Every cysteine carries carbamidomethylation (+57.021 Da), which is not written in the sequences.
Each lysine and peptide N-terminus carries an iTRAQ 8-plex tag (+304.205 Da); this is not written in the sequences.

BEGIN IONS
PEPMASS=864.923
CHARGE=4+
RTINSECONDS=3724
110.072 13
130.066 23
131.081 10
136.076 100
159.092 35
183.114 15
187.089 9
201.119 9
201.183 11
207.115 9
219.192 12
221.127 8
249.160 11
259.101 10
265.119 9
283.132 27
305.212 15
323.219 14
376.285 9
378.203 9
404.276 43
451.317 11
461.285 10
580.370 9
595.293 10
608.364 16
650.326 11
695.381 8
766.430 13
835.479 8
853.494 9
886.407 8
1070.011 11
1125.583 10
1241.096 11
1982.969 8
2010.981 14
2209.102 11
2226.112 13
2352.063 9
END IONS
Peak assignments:
110.072 imm. H
136.076 imm. Y
159.092 imm. W
265.119 y2-H2O
283.132 y2
305.212 tag ion
376.285 a1
378.203 y3-H2O
404.276 b1
580.370 a3
608.364 b3
766.430 b5
1070.011 b17++
1125.583 b9
1241.096 b20-H2O++
1982.969 a16
2010.981 b16
2226.112 b18
Top hit: VGFSASSGQQYQSHELQSWSFTSNLLYT
How sure: probable
Modifications: only the fixed ones; Monoisotopic mass: 3455.6577 Da; Explained intensity: 61%; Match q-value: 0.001; From protein: Legume lectin domain-containing protein (Ahy_A09g041438, A0A445BCR7); Precursor neutral mass: 3455.663 Da; Cleavage: one end was not made by the enzyme; Order not shown by the fragments: G2-F3, S4-A5, S6-Q9, Q10-L16, W19-L26, Y27-T28

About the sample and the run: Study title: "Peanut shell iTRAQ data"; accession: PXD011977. Source organism: Arachis hypogaea. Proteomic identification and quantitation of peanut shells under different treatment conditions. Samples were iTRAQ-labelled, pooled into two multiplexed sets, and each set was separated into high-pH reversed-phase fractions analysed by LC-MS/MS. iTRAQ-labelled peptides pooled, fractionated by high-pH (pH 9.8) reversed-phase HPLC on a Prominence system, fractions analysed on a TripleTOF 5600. Sample conditions: run type: fraction series; material: shell; extract: high-pH reversed-phase peptide fraction; itraq channels: mixed treatment conditions. The proteins underwent trypsin digestion. Spectrometer: TripleTOF 5600.